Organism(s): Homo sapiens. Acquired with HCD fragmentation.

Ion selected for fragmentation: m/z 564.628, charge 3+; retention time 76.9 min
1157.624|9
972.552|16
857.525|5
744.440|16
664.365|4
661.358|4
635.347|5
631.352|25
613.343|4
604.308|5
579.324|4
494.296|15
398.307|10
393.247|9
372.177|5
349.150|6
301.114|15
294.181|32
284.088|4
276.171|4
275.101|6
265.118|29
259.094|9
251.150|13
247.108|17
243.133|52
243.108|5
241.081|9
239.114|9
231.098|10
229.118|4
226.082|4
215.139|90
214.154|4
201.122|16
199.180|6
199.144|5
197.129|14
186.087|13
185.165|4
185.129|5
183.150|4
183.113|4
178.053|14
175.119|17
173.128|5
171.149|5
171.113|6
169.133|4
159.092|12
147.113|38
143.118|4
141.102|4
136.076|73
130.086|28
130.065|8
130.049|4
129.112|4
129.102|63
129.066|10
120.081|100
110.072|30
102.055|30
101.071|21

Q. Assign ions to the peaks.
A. {"y1 +K": 147.11, "y2 +F": 294.18, "y3 +V": 393.25, "y3++": 197.13, "y4 +T": 494.30, "y5 +H": 631.35, "y6 +L": 744.44, "y7 +L": 857.53, "y8 +D": 972.55, "y10 +GQ": 1157.62, "y10++": 579.32, "b2 +LE": 243.13, "b3 +E": 372.18, "y1-H2O": 129.10, "y1-NH3": 130.09, "y2-H2O": 276.17, "y5-H2O": 613.34, "a2": 215.14, "int. TV-CO": 173.13, "int. TV-H2O": 183.11, "int. GQ": 186.09, "int. TV": 201.12, "int. DL": 229.12, "int. EE-CO": 231.10, "int. HT": 239.11, "int. EE-H2O": 241.08, "int. LH": 251.15, "int. EE": 259.09, "int. GQD": 301.11, "int. YGQ": 349.15, "imm. Q": 101.07, "imm. E": 102.06, "imm. H": 110.07, "imm. F": 120.08, "imm. Y": 136.08}

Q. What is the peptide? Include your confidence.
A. LEEYGQDLLHTVFK, probability 0.99

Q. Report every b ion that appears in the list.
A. b2 and b3.

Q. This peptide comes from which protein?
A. Nicotinamide phosphoribosyltransferase (NAMPT, P43490), residues 450 to 463.

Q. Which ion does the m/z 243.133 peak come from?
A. m/z: 243.133 | Ion: b2 | Description: the first 2 residues (LE), charge 1+

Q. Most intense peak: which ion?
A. m/z 120.081 is due to imm. F, that is, the immonium ion of phenylalanine.